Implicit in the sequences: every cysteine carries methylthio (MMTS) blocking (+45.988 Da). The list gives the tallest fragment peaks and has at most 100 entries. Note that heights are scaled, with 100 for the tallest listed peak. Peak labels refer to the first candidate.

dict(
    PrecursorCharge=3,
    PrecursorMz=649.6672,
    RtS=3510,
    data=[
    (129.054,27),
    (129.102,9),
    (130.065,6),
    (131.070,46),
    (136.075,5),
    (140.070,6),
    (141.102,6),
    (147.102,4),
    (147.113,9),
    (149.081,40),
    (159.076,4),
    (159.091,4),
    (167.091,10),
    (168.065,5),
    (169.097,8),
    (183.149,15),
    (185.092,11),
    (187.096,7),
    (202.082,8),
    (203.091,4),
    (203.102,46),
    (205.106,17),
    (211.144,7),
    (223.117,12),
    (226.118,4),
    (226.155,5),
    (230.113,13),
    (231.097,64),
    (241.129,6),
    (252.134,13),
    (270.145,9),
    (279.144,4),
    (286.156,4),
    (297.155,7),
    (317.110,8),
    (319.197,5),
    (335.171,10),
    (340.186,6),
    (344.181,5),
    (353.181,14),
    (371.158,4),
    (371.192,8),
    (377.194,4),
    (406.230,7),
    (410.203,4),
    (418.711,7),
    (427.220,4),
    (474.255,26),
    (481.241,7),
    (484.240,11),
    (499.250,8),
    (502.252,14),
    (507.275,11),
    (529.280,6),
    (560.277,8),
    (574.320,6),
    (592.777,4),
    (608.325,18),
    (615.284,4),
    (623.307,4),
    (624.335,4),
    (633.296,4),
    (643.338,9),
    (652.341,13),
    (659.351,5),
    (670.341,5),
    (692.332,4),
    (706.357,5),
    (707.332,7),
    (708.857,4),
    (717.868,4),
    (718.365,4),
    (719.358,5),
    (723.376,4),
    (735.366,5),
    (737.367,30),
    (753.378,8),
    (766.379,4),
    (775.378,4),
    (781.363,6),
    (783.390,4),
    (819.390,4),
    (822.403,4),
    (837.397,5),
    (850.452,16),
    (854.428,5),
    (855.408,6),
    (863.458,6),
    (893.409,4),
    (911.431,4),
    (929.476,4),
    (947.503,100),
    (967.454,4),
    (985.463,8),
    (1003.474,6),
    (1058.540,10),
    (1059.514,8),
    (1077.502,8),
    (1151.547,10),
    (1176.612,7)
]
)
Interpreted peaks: 129.102 (y1-H2O), 141.102 (int(PA-CO)), 147.113 (y1), 159.076 (int(GT)), 169.097 (int(PA)), 183.149 (int(PL-CO)), 203.102 (a2), 211.144 (int(PL)), 226.118 (int(QP)), 230.113 (int(TQ)), 231.097 (b2), 252.134 (int(TPA-H2O)), 270.145 (int(TPA)), 319.197 (y3), 340.186 (int(PLE)), 344.181 (b3), 371.192 (int(TPAT)), 406.230 (y4), 474.255 (y9++), 484.240 (b5-H2O), 499.250 (int(PATTQ)), 502.252 (b5), 507.275 (y5), 529.280 (y10-H2O++), 608.325 (y6), 670.341 (b7), 719.358 (y7-H2O), 723.376 (y14++), 737.367 (y7), 753.378 (b8-H2O), 850.452 (y8), 854.428 (b9-H2O), 947.503 (y9), 1058.540 (y10-NH3), 1176.612 (y11)
Top candidate: TEIGTPATTQPLETTSTAK [99%]
PTMs: none | Theoretical neutral mass: 1945.9844 Da | Mass error: -2.4 ppm | Backbone bonds with an ion: 13 of 18 | Organism: Marchantia polymorpha | Order not fixed by the main ion series: T1-E2, G4-T5, P6-A7, T9-Q10, T17-A18

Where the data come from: Source organism: Marchantia polymorpha. The sample was digested using trypsin. Mass spectrometer Orbitrap Exploris 480, fragmentation HCD.